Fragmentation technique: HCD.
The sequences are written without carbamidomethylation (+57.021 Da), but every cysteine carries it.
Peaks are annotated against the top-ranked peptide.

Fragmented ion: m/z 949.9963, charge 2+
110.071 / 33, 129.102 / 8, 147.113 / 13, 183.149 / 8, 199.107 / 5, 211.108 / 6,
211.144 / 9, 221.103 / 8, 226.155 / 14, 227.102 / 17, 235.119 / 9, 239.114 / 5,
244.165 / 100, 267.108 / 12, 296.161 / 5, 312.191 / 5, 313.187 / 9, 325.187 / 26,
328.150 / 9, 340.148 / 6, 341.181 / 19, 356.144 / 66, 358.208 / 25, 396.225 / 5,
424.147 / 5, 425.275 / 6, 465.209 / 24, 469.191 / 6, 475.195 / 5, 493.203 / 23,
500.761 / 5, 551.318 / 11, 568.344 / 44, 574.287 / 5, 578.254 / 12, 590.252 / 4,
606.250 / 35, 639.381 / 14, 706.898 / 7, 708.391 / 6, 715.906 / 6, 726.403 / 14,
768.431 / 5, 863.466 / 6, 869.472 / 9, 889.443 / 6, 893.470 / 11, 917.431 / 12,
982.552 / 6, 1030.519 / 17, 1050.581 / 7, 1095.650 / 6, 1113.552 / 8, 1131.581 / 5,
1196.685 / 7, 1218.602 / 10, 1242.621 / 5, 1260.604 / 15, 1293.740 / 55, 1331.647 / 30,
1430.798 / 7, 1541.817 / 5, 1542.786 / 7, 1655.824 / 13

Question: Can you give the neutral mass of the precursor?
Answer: The calculation (m/z − 1.00728) × 2 returns 1897.978 Da.

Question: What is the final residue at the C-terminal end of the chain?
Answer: Lysine, written K.

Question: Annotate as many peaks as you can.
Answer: 147.113 = y1 +K, 244.165 = y2 +P, 358.208 = y3 +N, 568.344 = y5 +PL, 639.381 = y6 +A, 869.472 = y8 +TE, 982.552 = y9 +L, 1196.685 = y11 +TL, 1293.740 = y12 +P, 1430.798 = y13 +H, 715.906 = y13++, 893.470 = y16++ +PEE, 211.108 = b2 +[Acetyl]-AP, 340.148 = b3 +E, 469.191 = b4 +E, 606.250 = b5 +H, 917.431 = b8 +PTL, 1030.519 = b9 +L, 1260.604 = b11 +TE, 1331.647 = b12 +A, 1655.824 = b15 +PLN, 129.102 = y1-H2O, 226.155 = y2-H2O, 341.181 = y3-NH3, 551.318 = y5-NH3, 706.898 = y13-H2O++, 1541.817 = y14-H2O, 1113.552 = b10-H2O, 578.254 = a5, 889.443 = a8, 183.149 = internal PL-CO, 199.107 = internal PT, 211.144 = internal PL, 227.102 = internal PE, 235.119 = internal HP, 239.114 = internal EH-CO, 267.108 = internal EH, 312.191 = internal PTL, 325.187 = internal PLN, 356.144 = internal PEE, 396.225 = internal APLN, 425.275 = internal PTLL, 465.209 = internal EHPT, 493.203 = internal PEEH, 590.252 = internal PEEHP, 110.071 = H immonium

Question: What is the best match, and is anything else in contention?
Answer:
1. [Acetyl]-APEEHPTLLTEAPLNPK | secure, 99%

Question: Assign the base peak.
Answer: The peak at m/z 244.165 is assigned to y2, which represents the last 2 residues (PK), charge 1+.

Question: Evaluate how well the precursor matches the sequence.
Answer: -0.3 ppm, based on a calculated m/z of 949.9965.

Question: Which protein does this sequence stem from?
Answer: Actin, alpha skeletal muscle (ACTA1, P68133), residues 99 to 115 (shared; other genes: 3).

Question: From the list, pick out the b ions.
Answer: b2, b3, b4, b5, b8, b9, b11, b12 and b15.